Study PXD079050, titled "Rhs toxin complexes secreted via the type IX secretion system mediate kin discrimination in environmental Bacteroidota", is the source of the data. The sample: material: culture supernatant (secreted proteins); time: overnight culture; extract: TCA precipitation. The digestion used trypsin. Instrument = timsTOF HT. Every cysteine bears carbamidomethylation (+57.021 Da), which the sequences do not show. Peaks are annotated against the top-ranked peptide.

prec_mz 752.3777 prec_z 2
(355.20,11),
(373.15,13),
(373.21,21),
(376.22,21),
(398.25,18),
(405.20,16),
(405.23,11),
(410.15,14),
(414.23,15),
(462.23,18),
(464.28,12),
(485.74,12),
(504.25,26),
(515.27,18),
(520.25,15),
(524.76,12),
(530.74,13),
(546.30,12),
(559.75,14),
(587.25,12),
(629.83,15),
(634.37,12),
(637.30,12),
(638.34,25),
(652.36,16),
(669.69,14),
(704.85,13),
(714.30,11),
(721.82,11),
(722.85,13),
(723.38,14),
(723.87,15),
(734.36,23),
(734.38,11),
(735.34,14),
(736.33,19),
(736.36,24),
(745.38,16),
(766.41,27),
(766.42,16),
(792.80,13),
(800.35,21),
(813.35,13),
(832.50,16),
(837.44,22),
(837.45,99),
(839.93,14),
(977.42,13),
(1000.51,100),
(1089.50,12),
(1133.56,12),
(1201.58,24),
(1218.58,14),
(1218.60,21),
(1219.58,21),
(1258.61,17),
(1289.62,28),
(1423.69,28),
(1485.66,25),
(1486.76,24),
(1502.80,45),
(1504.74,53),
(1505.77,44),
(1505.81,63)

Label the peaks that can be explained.
ion	m/z
y3	376.22
y5	652.36
y6	766.41
y7	837.45
y8	1000.51
y10	1218.58
y11	1289.62
b4	373.21
b5	504.25
y5-H2O	634.37
y10-NH3	1201.58
b4-H2O	355.20
int. ANYI	462.23
y10 isotope	1219.58

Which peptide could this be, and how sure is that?
LTASMYANYITQK, probability 0.99

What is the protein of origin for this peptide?
SusC/RagA family TonB-linked outer membrane protein (D1632_16910, A0A3M7L7P7), residues 339 to 351.

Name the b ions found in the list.
b4 and b5.